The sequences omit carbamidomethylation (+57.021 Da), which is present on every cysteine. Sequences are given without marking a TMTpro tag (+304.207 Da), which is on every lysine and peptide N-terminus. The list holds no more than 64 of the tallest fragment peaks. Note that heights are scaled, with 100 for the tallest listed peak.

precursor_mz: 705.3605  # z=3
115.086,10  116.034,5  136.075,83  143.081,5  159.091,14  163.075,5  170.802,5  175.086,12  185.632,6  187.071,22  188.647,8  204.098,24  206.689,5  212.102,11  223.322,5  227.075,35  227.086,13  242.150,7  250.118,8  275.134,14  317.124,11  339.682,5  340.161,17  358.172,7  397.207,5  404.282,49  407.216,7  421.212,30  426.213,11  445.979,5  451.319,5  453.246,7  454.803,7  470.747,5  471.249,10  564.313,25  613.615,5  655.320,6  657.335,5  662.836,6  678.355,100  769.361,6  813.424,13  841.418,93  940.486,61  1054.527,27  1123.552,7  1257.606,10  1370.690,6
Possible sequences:
* VCNYVDWIQDTIAVN (0.80)
* VCNYVDWIQDTIVAN (0.10)
Two adjacent residues could be the other way round.
Ions assigned for the leading candidate:
  678.36 b3
  841.42 b4
  136.08 Y immonium
  940.49 b5
  404.28 b1
  564.31 b2
  159.09 W immonium
  813.42 a4
  242.15 int. IQ
  116.03 y1-NH3

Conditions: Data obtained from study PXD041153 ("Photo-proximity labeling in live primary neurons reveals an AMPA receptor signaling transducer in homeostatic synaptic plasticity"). The material is from Rattus norvegicus. Photo-proximity labeling with antibody-conjugated flavin photocatalysts was used in live primary rat neurons to biotinylate and recover proteins near the GluA1 subunit of AMPA receptors. Enriched proteins were quantified by TMT multiplexed proteomics to find interactors, leading to a calcium sensor involved in homeostatic plasticity. Digested with trypsin. Run on Orbitrap Exploris 480. The peak lists were processed by MaxQuant, which moves fragments of known charge to their 1+ m/z.